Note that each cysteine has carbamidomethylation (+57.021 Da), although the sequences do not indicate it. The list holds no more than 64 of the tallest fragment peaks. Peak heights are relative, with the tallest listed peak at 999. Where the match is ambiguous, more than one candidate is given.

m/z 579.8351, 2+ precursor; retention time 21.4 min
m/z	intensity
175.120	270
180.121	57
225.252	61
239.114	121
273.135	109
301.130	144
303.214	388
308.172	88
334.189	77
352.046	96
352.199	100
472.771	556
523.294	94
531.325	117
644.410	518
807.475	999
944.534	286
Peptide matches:
1. ITHYIVEKR | 0.99
Chemical formula: C53H87N15O14 | Backbone bonds with an ion: 7 of 8 | Order not shown by the fragments: V6-E7
Ions assigned:
175.120	270	y1
180.121	57	?
225.252	61	?
239.114	121	internal-TH
273.135	109	internal-HY-CO
301.130	144	internal-HY
303.214	388	y2
308.172	88	?
334.189	77	b3-H2O
352.046	96	?
352.199	100	b3
472.771	556	y7++
523.294	94	y8++
531.325	117	y4
644.410	518	y5
807.475	999	y6
944.534	286	y7

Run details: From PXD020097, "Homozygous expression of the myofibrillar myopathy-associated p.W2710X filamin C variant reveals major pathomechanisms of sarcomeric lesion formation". The sample originates from Mus musculus. Conditions of this sample: material: soleus muscle fiber sarcoplasm, laser-microdissected; extract: tryptic digest. Proteolytic enzyme: trypsin. Acquisition was done on Q Exactive.